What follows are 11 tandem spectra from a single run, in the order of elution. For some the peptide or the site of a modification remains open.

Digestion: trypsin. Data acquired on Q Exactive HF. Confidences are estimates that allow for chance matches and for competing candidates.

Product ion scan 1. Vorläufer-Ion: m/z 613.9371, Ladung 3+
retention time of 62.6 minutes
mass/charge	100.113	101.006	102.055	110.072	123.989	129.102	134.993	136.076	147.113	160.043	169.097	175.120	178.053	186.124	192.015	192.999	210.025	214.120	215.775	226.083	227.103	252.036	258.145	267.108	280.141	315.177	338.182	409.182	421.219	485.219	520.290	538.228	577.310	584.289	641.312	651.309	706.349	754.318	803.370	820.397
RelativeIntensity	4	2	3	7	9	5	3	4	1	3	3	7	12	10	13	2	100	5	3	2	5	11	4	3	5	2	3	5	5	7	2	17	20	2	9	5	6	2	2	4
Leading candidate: AAHEEICTTNEGVM[+15.9949]YR (fairly high)
What each peak is: 102.055 Imm-E, 110.072 Imm-H, 136.076 Imm-Y, 175.120 y1, 280.141 b3, 338.182 y2, 409.182 b4, 421.219 y3-CH4SO, 485.219 y3, 520.290 y4-CH4SO, 538.228 b5, 577.310 y5-CH4SO, 584.289 y4, 641.312 y5, 651.309 b6, 706.349 y6-CH4SO, 754.318 b7, 820.397 y7-CH4SO

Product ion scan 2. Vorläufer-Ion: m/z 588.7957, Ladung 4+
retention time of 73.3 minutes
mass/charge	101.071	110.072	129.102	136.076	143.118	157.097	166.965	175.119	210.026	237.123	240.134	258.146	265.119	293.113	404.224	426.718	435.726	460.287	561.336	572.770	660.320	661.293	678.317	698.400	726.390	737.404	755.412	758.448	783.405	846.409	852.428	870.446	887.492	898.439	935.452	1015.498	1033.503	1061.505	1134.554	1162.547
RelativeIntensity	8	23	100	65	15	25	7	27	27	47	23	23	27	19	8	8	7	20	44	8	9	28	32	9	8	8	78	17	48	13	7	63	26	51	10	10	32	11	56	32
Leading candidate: unassigned

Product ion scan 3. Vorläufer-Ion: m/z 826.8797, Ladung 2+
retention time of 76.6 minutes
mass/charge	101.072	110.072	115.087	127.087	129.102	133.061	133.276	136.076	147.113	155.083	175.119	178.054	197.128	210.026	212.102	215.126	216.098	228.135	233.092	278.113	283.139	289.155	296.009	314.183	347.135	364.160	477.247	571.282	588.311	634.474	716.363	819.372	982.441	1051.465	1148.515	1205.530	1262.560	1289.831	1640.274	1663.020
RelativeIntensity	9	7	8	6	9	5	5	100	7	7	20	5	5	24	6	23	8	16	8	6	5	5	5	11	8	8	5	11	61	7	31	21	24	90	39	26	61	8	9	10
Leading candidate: GGLYGGPS[-18.0106]YCGAPTSQR (low)
What each peak is: 101.072 Imm-Q, 127.087 GP-CO internal, 136.076 Imm-Y, 155.083 GP internal, 175.119 y1, 212.102 GGP internal, 216.098 SQ internal, 228.135 b3, 233.092 S[-18.0106]Y internal, 278.113 YGG internal, 571.282 y5-NH3, 588.311 y5, 716.363 y7, 819.372 y8, 982.441 y9, 1051.465 y10, 1148.515 y11, 1205.530 y12, 1262.560 y13

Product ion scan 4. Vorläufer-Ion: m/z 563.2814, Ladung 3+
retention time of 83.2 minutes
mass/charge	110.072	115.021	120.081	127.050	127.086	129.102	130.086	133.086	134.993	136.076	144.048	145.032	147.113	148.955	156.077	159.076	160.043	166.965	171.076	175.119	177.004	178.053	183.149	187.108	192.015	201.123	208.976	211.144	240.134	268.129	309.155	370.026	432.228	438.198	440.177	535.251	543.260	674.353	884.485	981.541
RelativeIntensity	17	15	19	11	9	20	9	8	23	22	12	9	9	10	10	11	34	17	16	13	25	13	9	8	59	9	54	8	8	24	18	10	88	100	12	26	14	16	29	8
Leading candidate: GDP[Oxidation]GPP[Oxidation]GPPPLIEPGMK (very low)
What each peak is: 129.102 y1-H2O, 130.086 y1-NH3, 147.113 y1, 268.129 P[Oxidation]GP internal, 432.228 y4, 438.198 P[Oxidation]GPP[Oxidation]G internal, 440.177 b5, 535.251 P[Oxidation]GPP[Oxidation]GP internal, 543.260 y5-H2O, 674.353 y6, 884.485 y8, 981.541 y9

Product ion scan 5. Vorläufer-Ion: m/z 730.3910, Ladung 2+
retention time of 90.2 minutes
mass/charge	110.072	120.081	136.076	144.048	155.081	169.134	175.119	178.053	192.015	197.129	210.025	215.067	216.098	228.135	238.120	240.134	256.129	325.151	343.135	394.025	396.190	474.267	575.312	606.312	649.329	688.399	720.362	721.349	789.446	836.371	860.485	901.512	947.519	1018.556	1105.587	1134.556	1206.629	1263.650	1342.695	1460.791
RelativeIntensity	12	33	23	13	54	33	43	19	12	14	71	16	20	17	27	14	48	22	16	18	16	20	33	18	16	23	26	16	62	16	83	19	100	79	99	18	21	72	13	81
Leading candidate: VPGTSASATLTGLT[Formyl]R (fairly high)
What each peak is: 155.081 PG internal, 169.134 a2, 175.119 y1, 197.129 b2, 238.120 PGT-H2O internal, 256.129 PGT internal, 474.267 y4, 575.312 y5, 688.399 y6, 789.446 y7, 860.485 y8, 947.519 y9, 1018.556 y10, 1105.587 y11, 1206.629 y12, 1263.650 y13, 1342.695 y14-H2O

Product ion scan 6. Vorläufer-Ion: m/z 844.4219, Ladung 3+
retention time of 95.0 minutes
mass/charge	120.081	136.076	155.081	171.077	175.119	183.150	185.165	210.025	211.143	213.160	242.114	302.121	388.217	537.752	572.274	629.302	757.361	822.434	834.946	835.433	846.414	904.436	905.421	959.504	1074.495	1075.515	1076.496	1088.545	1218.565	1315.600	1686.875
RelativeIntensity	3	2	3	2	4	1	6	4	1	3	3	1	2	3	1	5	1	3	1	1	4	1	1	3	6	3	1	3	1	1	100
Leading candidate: VVPLP[Oxidation]GPP[Oxidation]GAEGLPGSP[Oxidation]GFQGPQGDR (very low)
What each peak is: 120.081 Imm-F, 175.119 y1, 537.752 y10²⁺, 572.274 y5, 629.302 y6, 757.361 y7, 904.436 y8, 1074.495 y10, 1218.565 y12, 1315.600 y13

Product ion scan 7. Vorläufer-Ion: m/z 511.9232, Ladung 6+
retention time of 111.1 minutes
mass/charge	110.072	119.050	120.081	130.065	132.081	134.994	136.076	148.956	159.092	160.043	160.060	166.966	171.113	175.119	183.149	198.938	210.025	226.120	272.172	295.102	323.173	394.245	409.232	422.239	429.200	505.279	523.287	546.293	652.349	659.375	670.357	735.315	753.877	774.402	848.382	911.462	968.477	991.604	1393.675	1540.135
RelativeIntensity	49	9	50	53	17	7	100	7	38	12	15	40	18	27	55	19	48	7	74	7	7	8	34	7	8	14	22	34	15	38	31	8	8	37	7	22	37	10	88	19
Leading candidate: TPPAGVFYQGWSATPIAN[Ammonia-loss]GSLGHDIHHPR (very low)
What each peak is: 110.072 Imm-H, 120.081 Imm-F, 136.076 Imm-Y, 159.092 Imm-W, 171.113 a2, 175.119 y1, 226.120 PAG internal, 272.172 y2, 323.173 PPAG internal, 409.232 y3, 422.239 PPAGV internal, 505.279 b6-H2O, 523.287 b6, 546.293 y4, 652.349 b7-H2O, 659.375 y5, 670.357 b7, 753.877 y14²⁺, 774.402 y6, 911.462 y7, 968.477 y8, 1393.675 y13

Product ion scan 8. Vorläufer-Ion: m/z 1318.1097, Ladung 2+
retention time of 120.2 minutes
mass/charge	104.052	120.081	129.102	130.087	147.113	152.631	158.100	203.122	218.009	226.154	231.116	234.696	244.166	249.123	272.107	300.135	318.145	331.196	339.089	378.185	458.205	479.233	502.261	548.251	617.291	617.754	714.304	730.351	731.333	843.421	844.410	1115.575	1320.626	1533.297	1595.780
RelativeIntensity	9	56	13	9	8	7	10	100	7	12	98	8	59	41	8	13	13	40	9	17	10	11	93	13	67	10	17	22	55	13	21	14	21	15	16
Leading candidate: MVFTSSADGGSYICTGTLLNN[+0.9840]GNSPK (fairly high)
What each peak is: 104.052 Imm-M, 120.081 Imm-F, 129.102 y1-H2O, 130.087 y1-NH3, 147.113 y1, 203.122 a2, 226.154 y2-H2O, 231.116 b2, 244.166 y2, 249.123 FT internal, 331.196 y3, 378.185 b3, 479.233 b4, 502.261 y5, 548.251 b5-H2O, 617.291 y6, 714.304 y7-NH3, 731.333 y7, 844.410 y8, 1115.575 y11, 1595.780 y15

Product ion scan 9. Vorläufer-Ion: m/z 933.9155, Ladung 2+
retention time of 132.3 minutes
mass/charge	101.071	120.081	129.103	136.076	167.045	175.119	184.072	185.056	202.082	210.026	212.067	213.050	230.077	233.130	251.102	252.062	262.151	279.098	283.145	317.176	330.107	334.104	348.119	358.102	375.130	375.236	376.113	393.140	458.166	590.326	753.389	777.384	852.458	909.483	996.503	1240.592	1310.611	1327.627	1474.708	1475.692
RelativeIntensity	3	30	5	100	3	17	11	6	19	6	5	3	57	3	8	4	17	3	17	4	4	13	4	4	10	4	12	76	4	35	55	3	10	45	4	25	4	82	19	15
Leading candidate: NDYFSD[Dehydrated]FSGVYSQISR (fairly high)
What each peak is: 101.071 Imm-Q, 120.081 Imm-F, 136.076 Imm-Y, 167.045 SD[Dehydrated]-H2O internal, 175.119 y1, 185.056 SD[Dehydrated] internal, 202.082 a2, 212.067 b2-H2O, 213.050 b2-NH3, 230.077 b2, 251.102 YS internal, 262.151 y2, 279.098 DY internal, 375.130 b3-H2O, 375.236 y3, 376.113 b3-NH3, 393.140 b3, 590.326 y5, 753.389 y6, 852.458 y7, 909.483 y8, 996.503 y9, 1240.592 y11, 1310.611 y12-NH3, 1327.627 y12, 1474.708 y13

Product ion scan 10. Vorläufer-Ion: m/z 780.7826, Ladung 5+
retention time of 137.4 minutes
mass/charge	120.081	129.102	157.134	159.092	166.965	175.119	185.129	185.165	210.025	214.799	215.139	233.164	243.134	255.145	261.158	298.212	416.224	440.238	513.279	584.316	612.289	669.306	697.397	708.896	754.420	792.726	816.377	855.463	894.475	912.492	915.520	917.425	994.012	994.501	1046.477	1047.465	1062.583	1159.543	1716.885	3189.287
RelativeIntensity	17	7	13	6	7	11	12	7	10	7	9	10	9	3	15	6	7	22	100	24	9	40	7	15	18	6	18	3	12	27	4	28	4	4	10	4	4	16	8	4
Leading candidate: ALLEMQ[Deamidated]QTKMVLETFGGDGHARGDSVSQGTGLAPGSPR (very low); else ALLEMQQ[Deamidated]TKMVLETFGGDGHARGDSVSQGTGLAPGSPR (very low); else ALLEMQQTKMVLETFGGDGHARGDSVSQ[Deamidated]GTGLAPGSPR (very low); else ALLEMQQTKMVLETFGGDGHARGDSVSQGTGLAPGSPR picked at isotope +1 (very low)
Either deamidation, or the instrument picked a heavier isotope.
What each peak is, assuming the first: 120.081 Imm-F, 157.134 a2, 175.119 y1, 185.129 b2, 215.139 LE-CO internal, 243.134 LE internal, 255.145 y2-NH3, 298.212 b3, 416.224 y4, 513.279 y5, 584.316 y6, 697.397 y7, 754.420 y8, 855.463 y9, 894.475 y10-H2O, 912.492 y10

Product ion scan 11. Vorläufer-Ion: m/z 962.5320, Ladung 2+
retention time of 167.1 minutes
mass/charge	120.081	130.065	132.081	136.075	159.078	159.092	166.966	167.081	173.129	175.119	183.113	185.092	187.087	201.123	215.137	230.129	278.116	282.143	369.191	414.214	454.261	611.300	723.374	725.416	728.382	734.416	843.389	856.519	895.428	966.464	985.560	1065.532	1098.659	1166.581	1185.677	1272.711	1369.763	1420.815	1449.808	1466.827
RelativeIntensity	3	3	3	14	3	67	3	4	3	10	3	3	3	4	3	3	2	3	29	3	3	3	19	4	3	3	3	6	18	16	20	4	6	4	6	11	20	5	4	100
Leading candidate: VTWAPPSSIELT[Formyl]NLLVR (medium)
What each peak is: 159.092 Imm-W, 167.081 PS-H2O internal, 173.129 a2, 175.119 y1, 183.113 b2-H2O, 185.092 PS internal, 201.123 b2, 282.143 PPS internal, 369.191 b3-H2O, 611.300 PPSSIE internal, 856.519 y7, 985.560 y8, 1098.659 y9, 1185.677 y10, 1272.711 y11, 1369.763 y12, 1466.827 y13